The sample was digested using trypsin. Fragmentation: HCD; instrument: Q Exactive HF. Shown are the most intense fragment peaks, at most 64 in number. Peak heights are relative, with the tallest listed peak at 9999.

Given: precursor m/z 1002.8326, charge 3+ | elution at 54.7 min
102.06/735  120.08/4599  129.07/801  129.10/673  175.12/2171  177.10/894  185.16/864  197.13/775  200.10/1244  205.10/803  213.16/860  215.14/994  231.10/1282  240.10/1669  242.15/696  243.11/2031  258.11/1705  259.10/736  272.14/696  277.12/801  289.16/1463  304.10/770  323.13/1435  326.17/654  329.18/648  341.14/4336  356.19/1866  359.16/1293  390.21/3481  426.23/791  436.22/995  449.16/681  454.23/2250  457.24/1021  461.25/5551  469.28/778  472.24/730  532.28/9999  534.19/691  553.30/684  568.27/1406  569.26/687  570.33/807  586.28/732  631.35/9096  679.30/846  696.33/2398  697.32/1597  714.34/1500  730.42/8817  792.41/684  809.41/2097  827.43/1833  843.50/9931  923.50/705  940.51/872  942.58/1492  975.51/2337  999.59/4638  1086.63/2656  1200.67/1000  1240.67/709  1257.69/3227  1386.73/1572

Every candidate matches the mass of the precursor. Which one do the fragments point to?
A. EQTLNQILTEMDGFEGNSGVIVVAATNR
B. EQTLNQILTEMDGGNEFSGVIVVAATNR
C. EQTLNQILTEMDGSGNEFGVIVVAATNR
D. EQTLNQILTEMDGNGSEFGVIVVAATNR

Which one? A, EQTLNQILTEMDGFEGNSGVIVVAATNR. In terms of matched b and y ions, the counts are 21 for A, 18 for B, 17 for C and 17 for D.

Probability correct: 0.99
Marked peaks: 102.06 [a1]; 120.08 [imm(F)]; 175.12 [y1]; 177.10 [int. GF-CO]; 185.16 [int. VI-CO]; 197.13 [int. TL-H2O]; 205.10 [int. GF]; 213.16 [int. VI]; 215.14 [int. TL]; 231.10 [int. TE]; 240.10 [b2-H2O]; 242.15 [int. QI]; 243.11 [int. NQ]; 258.11 [b2]; 259.10 [int. GNS]; 272.14 [y2-NH3]; 277.12 [int. FE]; 289.16 [y2]; 304.10 [int. MDG]; 329.18 [int. TLN]; 341.14 [b3-H2O]; 356.19 [int. LNQ]; 359.16 [b3]; 390.21 [y3]; 449.16 [int. DGFE]; 454.23 [b4-H2O]; 457.24 [int. QTLN]; 461.25 [y4]; 469.28 [int. LNQI]; 472.24 [b4]; 532.28 [y5]; 568.27 [b5-H2O]; 569.26 [b5-NH3]; 586.28 [b5]; 631.35 [y6]; 696.33 [b6-H2O]; 697.32 [b6-NH3]; 714.34 [b6]; 730.42 [y7]; 809.41 [b7-H2O]; 827.43 [b7]; 843.50 [y8]; 940.51 [b8]; 942.58 [y9]; 999.59 [y10]; 1086.63 [y11]; 1200.67 [y12]; 1240.67 [y13-NH3]; 1257.69 [y13]; 1386.73 [y14]